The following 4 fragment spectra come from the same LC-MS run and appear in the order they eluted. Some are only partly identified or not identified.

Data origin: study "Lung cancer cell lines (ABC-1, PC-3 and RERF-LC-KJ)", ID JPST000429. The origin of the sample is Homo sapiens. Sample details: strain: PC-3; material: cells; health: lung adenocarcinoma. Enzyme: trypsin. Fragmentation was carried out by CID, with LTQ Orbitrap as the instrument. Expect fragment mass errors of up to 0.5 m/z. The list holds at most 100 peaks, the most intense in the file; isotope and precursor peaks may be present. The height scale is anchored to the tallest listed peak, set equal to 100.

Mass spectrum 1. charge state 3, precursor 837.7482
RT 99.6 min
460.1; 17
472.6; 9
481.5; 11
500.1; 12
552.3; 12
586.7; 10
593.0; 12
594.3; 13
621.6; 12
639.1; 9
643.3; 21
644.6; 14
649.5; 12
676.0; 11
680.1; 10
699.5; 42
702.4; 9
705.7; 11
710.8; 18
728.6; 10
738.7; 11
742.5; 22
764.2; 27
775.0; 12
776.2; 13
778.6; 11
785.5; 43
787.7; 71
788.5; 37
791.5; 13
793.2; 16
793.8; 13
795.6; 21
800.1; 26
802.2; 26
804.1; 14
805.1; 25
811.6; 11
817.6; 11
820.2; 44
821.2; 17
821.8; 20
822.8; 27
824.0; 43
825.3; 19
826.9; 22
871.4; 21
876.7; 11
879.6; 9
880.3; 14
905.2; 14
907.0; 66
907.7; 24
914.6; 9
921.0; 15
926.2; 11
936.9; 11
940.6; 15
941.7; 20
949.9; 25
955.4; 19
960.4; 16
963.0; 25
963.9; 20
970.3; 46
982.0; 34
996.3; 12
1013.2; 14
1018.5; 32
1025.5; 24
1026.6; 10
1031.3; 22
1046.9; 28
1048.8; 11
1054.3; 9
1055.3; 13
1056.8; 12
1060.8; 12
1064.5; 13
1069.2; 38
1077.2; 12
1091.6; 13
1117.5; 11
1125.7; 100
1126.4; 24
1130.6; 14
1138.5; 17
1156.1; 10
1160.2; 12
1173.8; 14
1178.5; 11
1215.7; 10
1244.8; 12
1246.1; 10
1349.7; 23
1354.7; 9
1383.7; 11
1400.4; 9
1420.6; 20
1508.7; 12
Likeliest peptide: [+43.0058]-KGWEVVESDLYAMNFNPIISR [75%] / none of these [25%]
Assignments:
| m/z | ion |
|---|---|
| 1125.7 | b19^2 |
| 907.0 | b15^2 |
| 699.5 | y6 |
| 1069.2 | b18^2 |
| 1349.7 | b11 |
| 742.5 | b6 |
| 871.4 | b7 |
| 643.3 | b5 |
| 1420.6 | b12 |
| 1091.6 | y9 |

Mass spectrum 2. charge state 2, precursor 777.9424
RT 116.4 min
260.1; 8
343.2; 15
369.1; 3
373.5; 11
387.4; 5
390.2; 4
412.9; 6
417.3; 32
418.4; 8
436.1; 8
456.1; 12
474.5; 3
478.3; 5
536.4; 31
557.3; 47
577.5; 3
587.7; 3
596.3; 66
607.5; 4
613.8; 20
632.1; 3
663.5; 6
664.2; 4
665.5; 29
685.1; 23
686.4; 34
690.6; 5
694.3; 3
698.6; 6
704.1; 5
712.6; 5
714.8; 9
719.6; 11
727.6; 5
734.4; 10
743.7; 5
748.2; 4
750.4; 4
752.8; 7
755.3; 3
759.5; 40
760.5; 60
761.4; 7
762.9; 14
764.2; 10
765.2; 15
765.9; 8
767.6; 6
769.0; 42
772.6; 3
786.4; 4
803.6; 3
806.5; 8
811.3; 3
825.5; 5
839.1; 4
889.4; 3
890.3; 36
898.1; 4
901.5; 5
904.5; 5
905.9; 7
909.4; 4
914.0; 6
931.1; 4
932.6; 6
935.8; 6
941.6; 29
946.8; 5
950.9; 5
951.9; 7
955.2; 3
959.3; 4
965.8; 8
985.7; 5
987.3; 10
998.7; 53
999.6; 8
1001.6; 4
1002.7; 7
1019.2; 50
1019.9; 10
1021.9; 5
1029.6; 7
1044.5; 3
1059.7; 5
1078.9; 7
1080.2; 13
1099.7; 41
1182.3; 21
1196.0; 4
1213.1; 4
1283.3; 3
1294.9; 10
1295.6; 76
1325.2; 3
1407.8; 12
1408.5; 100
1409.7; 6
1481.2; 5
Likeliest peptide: [+43.0058]-SVLLTGYLEYLIK [90%]
Mass error: -0.2 ppm
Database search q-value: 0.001
Order not fixed by the main ion series: S1-L3, Y7-L8
Assignments:
| m/z | ion |
|---|---|
| 1408.5 | b12 |
| 1295.6 | b11 |
| 596.3 | b6-H2O |
| 998.7 | y8 |
| 557.3 | b5 |
| 769.0 | prec-H2O^2 |
| 1099.7 | y9 |
| 759.5 | b7-H2O |
| 890.3 | b8 |
| 536.4 | y4 |
| 665.5 | y5 |
| 941.6 | y7 |
| 1182.3 | b10 |
| 343.2 | b3 |
| 456.1 | b4 |
| 1407.8 | y12-NH3 |
| 373.5 | y3 |
| 999.6 | y8 isotope |
| 260.1 | y2 |
| 1409.7 | b12 isotope |
| 1001.6 | b9-H2O |

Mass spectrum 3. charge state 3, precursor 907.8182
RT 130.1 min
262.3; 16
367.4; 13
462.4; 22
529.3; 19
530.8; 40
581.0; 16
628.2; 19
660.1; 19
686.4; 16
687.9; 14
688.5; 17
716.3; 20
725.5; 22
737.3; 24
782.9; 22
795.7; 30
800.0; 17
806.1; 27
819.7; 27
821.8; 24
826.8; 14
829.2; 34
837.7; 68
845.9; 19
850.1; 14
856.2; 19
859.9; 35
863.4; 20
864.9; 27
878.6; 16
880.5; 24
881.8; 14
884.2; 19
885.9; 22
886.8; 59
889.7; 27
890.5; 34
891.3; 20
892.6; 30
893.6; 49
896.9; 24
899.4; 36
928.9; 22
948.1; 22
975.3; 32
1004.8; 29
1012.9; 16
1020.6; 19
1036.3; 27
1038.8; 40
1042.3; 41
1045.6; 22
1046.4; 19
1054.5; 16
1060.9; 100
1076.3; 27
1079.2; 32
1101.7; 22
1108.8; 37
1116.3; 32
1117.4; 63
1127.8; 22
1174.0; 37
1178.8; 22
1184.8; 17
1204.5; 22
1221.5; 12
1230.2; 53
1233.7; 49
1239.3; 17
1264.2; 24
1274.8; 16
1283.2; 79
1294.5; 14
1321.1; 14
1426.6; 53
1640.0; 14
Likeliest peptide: [+43.0058]-IVTYPGELLLQGVHDDVDIILLQD [80%] / none of these [20%]
Assignments:
| m/z | ion |
|---|---|
| 1060.9 | b19^2 |
| 1283.2 | y23^2 |
| 1117.4 | b20^2 |
| 1426.6 | b13 |
| 1233.7 | y22^2 |
| 1108.8 | b20-H2O^2 |
| 1174.0 | b21^2 |
| 829.2 | y7 |
| 1004.8 | b18^2 |
| 1101.7 | y20^2 |
| 782.9 | b14^2 |
| 262.3 | y2 |
| 1294.5 | b23^2 |

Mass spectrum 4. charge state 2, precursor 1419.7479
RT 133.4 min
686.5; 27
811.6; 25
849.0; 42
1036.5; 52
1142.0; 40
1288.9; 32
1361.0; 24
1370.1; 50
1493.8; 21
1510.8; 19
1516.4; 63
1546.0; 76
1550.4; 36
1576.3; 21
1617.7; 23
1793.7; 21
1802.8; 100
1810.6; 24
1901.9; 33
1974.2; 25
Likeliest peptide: [+43.0058]-GHAAPILYAVWAEAGFLAEAELLNLR [30%] / none of these [70%]
Assignments:
| m/z | ion |
|---|---|
| 1802.8 | y16 |
| 1546.0 | y14 |
| 1036.5 | b10 |
| 1370.1 | y25^2 |
| 1550.4 | b15 |
| 1901.9 | y17 |
| 1288.9 | y11 |
| 1361.0 | y25-H2O^2 |
| 1810.6 | b17 |
| 1793.7 | b17-NH3 |
| 1493.8 | b14 |